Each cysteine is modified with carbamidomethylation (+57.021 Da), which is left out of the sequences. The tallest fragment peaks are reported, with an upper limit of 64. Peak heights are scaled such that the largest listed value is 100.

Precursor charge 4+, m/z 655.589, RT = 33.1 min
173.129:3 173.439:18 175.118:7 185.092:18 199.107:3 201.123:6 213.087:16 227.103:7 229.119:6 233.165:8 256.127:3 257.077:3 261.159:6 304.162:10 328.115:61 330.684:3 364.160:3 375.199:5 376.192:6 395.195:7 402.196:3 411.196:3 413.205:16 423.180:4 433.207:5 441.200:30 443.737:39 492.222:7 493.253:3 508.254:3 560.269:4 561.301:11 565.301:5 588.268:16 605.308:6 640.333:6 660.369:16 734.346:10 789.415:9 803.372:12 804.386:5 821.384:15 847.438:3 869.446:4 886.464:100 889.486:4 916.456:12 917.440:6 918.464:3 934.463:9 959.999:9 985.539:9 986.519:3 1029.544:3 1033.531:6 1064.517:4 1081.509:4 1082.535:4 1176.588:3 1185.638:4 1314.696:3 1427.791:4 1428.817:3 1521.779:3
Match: (+26.02)-ADDLFIPEHQLESIVPEVKEER, 45%; else (+26.02)-ADDLFLPEHQLESIVPEVKEER, 45%
Observed mass: 2618.327 Da
Peaks accounted for, assuming the first: y(7)+ = 886.464 | b(3)+ = 328.115 | y(7)++ = 443.737 | b(4)+ = 441.200 | a(2)+ = 185.092 | a(4)+ = 413.205 | b(5)+ = 588.268 | y(5)+ = 660.369 | b(2)+ = 213.087 | y(4)+ = 561.301 | y(2)+ = 304.162 | internal-PEHQLE = 734.346 | y(16)++ = 959.999 | y(8)+ = 985.539 | y(6)+ = 789.415 | internal-LF-CO = 233.165 | internal-PE = 227.103 | y(1)+ = 175.118 | internal-PEHQ = 492.222 | internal-SI = 201.123 | internal-DL = 229.119 | internal-PEHQL = 605.308 | internal-LF = 261.159 | y(16)+++ = 640.333 | y(3)+ = 433.207 | y(7)-NH3+ = 869.446 | y(12)+ = 1427.791 | a(5)+ = 560.269 | b(9)+ = 1064.517 | y(10)+ = 1185.638 | internal-PE-CO = 199.107 | internal-PEH = 364.160 | y(5)++ = 330.684 | internal-SI-CO = 173.129 | internal-EHQL = 508.254 | y(11)+ = 1314.696

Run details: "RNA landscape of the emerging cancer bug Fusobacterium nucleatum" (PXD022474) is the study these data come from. The sample is from Fusobacterium nucleatum subsp. nucleatum ATCC 23726. Sample details: strain: ATCC 23726. The proteins had been digested by trypsin. Instrument: Orbitrap Fusion (fragmentation by HCD).